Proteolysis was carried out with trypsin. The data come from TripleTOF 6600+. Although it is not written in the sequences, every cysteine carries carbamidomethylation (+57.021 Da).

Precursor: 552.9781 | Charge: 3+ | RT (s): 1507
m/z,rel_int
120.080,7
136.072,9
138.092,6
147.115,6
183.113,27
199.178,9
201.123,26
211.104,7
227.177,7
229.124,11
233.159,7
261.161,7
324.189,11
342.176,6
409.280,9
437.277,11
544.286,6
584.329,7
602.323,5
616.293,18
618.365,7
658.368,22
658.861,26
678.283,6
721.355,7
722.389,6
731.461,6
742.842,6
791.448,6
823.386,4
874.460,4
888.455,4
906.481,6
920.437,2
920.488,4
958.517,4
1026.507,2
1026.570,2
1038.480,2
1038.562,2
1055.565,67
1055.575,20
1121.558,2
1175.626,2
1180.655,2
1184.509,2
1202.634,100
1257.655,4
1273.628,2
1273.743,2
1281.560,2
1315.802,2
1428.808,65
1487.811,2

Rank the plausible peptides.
{"EVLLFPTLKPDQEK": 0.99}

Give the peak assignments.
120.080 imm. F, 147.115 y1, 201.123 a2, 211.104 b2-18, 227.177 int LL, 261.161 int LF, 324.189 b3-18, 437.277 b4-18, 616.293 y5, 618.365 b11-18^2, 658.368 y11^2, 958.517 y8, 1038.562 y9-17, 1055.575 y9, 1202.634 y10, 1428.808 y12

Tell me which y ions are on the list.
y1, y5, y8, y9, y10, y11 and y12.

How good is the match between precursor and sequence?
Error -0.6 ppm vs. calculated m/z 552.9784.

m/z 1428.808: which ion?
It is y12 at m/z 1428.808: the last 12 residues (LLFPTLKPDQEK), charge 1+.

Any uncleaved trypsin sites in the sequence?
Zero.